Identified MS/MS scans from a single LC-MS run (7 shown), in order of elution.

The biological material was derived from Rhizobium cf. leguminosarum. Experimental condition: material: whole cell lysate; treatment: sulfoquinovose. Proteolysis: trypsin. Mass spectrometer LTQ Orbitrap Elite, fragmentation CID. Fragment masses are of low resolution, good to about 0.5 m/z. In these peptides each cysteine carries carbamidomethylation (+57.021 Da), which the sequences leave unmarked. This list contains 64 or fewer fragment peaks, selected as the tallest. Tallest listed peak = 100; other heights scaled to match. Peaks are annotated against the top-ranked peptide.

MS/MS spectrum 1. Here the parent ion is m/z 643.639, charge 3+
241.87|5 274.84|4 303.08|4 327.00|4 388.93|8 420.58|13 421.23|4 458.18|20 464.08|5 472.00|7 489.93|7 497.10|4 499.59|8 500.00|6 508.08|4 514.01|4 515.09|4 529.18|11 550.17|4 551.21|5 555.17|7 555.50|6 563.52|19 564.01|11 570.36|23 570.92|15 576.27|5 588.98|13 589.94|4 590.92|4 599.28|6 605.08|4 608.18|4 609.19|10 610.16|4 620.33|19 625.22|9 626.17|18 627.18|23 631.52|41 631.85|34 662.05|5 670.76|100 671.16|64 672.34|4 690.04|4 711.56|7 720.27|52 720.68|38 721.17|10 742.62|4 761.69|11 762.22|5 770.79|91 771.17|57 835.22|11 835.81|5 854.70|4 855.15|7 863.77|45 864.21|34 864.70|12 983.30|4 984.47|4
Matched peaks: y9++ 420.58 | y12++ 564.01 | y13++ 620.33 | b14++ or y14++ 670.76 | y15++ 720.27 | y16++ 770.79 | y17++ 835.22 | y18++ 863.77
Suggested sequence: DSGETVTIQASHGGSGAQAR [confident, 99%]
Backbone bonds with an ion: 7 of 19 | Order not shown by the fragments: D1-S2, V6-T7, Q9-S11, H12-R20

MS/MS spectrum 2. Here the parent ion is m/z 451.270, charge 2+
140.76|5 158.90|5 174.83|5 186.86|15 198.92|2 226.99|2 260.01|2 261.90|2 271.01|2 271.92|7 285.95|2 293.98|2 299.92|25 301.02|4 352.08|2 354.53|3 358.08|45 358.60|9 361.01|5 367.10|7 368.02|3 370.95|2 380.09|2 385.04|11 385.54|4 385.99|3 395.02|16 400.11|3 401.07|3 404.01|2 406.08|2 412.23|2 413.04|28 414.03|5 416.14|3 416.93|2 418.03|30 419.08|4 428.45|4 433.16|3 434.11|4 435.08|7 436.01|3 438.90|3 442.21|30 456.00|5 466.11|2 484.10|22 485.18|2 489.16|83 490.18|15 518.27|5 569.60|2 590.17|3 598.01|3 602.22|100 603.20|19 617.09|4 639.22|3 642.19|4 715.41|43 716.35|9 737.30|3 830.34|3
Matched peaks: a2 158.90 | b2 186.86 | y2 260.01 | a3 271.92 | b3 299.92 | y7++ 358.08 | y3 361.01 | a4 385.04 | b4-H2O 395.02 | y4-H2O 400.11 | y4-NH3 401.07 | b4 413.04 | b4 iso1 414.03 | y4 418.03 | y4 iso1 419.08 | parent-H2O++ 442.21 | b5-H2O 466.11 | b5 484.10 | b5 iso1 485.18 | y5 489.16 | y5 iso1 490.18 | y6 602.22 | y6 iso1 603.20 | b7 642.19 | y7 715.41 | y7 iso1 716.35 | b8-H2O 737.30 | y8 830.34
Suggested sequence: ADIIAGTIK [confident, 99%]
Backbone bonds with an ion: 7 of 8 | Order not shown by the fragments: I8-K9

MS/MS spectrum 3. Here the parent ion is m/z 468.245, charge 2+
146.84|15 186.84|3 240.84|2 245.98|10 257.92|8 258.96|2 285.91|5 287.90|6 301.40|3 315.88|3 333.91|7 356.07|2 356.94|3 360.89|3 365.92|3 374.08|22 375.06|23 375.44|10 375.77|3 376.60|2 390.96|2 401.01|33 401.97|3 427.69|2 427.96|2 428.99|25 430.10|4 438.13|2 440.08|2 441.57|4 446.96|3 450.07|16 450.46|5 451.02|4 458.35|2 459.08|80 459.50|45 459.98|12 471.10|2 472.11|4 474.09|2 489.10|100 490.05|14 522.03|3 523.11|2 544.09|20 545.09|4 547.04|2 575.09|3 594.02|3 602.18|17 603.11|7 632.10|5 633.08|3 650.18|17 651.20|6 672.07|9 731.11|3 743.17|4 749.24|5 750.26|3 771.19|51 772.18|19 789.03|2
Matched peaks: y1 146.84 | b2 186.84 | y2 245.98 | b3-H2O 315.88 | b3 333.91 | y3-H2O 356.07 | y3 374.08 | y6++ 375.06 | b4-H2O 428.99 | b4-H2O iso1 430.10 | parent-H2O++ 459.08 | y4-H2O 471.10 | y4-NH3 472.11 | y4 489.10 | y4 iso1 490.05 | b5-H2O 544.09 | b5-H2O iso1 545.09 | y5 602.18 | y5 iso1 603.11 | b6-H2O 672.07 | y6 749.24 | b7-H2O 771.19
Suggested sequence: EGFLDQVK [confident, 99%]
Backbone bonds with an ion: 6 of 7 | Order not shown by the fragments: E1-G2

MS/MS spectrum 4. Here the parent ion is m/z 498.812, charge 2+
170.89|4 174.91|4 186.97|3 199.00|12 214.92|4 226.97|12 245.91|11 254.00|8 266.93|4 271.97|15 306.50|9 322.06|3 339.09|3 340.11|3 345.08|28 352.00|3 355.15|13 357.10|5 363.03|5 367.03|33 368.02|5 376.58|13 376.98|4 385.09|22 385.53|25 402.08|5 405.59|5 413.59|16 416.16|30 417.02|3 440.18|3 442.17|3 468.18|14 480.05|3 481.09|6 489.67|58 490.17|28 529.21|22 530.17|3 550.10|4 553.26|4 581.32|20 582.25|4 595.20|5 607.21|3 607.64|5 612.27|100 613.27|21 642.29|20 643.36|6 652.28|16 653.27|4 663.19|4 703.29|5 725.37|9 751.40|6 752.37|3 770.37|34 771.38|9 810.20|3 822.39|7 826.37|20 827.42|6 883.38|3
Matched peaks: b2 170.89 | y1 174.91 | b3-H2O 254.00 | b3 271.97 | y6++ 306.50 | y3 345.08 | a4 357.10 | b4-H2O 367.03 | b4-H2O iso1 368.02 | b4 385.09 | y4 402.08 | y8++ 413.59 | parent-H2O++ 489.67 | y6 612.27 | y6 iso1 613.27 | b7 652.28 | b7 iso1 653.27 | y7 725.37 | b9 822.39 | y8 826.37 | y8 iso1 827.42
Suggested sequence: GITLPLGGLR [fairly confident, 95%]
Backbone bonds with an ion: 6 of 9 | Order not shown by the fragments: G1-I2, P5-L6, G8-L9

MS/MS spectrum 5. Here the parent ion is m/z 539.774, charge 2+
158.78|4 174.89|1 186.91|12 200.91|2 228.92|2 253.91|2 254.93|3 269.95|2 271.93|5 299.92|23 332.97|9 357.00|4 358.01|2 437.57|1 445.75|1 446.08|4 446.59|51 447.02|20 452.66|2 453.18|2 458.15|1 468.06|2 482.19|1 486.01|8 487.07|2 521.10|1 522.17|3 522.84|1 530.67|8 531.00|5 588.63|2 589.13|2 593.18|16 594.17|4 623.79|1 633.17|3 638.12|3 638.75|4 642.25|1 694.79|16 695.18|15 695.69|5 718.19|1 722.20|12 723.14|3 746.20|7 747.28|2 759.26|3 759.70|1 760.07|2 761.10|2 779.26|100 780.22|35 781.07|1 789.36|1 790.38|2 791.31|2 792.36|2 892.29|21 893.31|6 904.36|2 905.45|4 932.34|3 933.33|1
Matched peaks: b2 186.91 | a3 271.93 | b3 299.92 | y3 332.97 | b4 357.00 | y4 446.08 | y8++ 446.59 | b5-H2O 468.06 | b5 486.01 | b5 iso1 487.07 | parent-H2O++ 530.67 | y5 593.18 | y5 iso1 594.17 | b6 633.17 | y6 722.20 | y6 iso1 723.14 | b7 746.20 | b7 iso1 747.28 | y7 779.26 | y7 iso1 780.22 | y8 892.29 | y8 iso1 893.31 | a9 904.36 | b9 932.34 | b9 iso1 933.33
Suggested sequence: DAIGEFLGEK [confident, 99%]
Backbone bonds with an ion: 7 of 9 | Order not shown by the fragments: D1-A2, G8-E9

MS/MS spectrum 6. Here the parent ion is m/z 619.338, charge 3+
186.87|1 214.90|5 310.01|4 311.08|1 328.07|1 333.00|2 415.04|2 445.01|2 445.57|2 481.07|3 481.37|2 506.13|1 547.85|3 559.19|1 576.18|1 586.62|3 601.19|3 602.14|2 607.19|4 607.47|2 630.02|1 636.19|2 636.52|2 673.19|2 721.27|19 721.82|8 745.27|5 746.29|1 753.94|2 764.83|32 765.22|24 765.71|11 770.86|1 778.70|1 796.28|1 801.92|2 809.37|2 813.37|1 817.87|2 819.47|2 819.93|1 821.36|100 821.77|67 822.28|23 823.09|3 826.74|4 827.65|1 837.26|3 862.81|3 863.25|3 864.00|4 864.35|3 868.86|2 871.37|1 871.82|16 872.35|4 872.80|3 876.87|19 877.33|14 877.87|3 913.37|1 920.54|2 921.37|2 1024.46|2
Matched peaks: y3 333.00 | y13++ 721.82 | y14++ 764.83 | y15++ 821.36 | y16++ 871.82
Suggested sequence: LTISPNLLDELAKDEGK [confident, 99%]
Backbone bonds with an ion: 5 of 16 | Order not shown by the fragments: P5-D14, E15-K17

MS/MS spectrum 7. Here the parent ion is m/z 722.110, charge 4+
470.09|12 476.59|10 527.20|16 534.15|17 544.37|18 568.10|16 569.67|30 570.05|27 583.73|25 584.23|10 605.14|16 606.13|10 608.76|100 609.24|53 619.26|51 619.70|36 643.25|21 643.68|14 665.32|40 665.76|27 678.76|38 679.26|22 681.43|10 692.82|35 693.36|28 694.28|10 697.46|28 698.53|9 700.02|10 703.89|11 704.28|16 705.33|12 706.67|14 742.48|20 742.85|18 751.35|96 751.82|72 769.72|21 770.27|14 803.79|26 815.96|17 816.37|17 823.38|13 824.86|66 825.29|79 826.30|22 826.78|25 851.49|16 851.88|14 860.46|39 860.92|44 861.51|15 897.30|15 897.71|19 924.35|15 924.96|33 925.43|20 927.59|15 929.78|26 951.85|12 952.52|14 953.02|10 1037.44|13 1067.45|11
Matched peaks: y5 544.37 | b12++ 619.26 | y12++ 665.32 | y6 681.43 | b13++ 692.82 | b7 704.28 | y14++ 751.35 | y8 823.38 | y15++ 825.29 | y16++ 860.92 | b9 924.35 | y17++ 924.96 | y9 952.52 | b10 1037.44 | b20++ 1067.45
Suggested sequence: VPSGHPEGYLEAFATIYTEAAHAINAR [confident, 99%]
Backbone bonds with an ion: 12 of 26 | Order not shown by the fragments: V1-E7, G8-Y9, A14-T15, I16-T18, A23-R27